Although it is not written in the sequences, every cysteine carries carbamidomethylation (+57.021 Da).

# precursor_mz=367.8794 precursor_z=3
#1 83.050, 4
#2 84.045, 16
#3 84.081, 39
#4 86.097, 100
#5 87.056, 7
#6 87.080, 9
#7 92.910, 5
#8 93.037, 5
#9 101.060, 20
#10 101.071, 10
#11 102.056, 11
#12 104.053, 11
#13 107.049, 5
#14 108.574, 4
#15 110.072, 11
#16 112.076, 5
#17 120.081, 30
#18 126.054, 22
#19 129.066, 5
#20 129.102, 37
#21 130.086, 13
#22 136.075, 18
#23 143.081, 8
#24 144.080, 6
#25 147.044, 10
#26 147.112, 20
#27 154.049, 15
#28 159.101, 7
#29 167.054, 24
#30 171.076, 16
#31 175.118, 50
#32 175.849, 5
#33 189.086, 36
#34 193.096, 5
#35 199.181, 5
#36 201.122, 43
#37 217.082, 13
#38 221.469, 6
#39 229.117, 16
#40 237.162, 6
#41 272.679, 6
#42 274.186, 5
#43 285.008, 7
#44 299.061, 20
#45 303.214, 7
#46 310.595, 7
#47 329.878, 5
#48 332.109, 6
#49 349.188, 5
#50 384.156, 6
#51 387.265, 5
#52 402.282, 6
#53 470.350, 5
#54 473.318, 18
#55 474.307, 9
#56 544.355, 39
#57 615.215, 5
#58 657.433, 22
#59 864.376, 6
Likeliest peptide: SEDLLAAVKR
Confidence in the match: 0.99
Explained intensity: 43%
Bond coverage: 8 of 9
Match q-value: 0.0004
Organism: Nitrospira moscoviensis
Order taken from the database: S1-E2
Matched peaks: 175.118 y1, 303.214 y2, 402.282 y3, 473.318 y4, 237.162 y4++, 544.355 y5, 272.679 y5++, 657.433 y6, 217.082 b2, 332.109 b3, 189.086 a2, 84.045 imm E-H2O, 84.081 imm K-NH3, 86.097 imm L/I, 102.056 imm E

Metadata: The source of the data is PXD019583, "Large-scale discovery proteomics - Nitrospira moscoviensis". organism=Nitrospira moscoviensis. Sample details: run type: fraction series; strain: M-1; genome: NZ_CP011801.1; material: cells; medium: NOB mineral salts medium with nitrite; setting: membrane bioreactor, steady state; extract: soluble protein fraction, high pH reversed-phase fractionated; fraction: high pH fraction 3. Cleaved with trypsin. The data come from Q Exactive.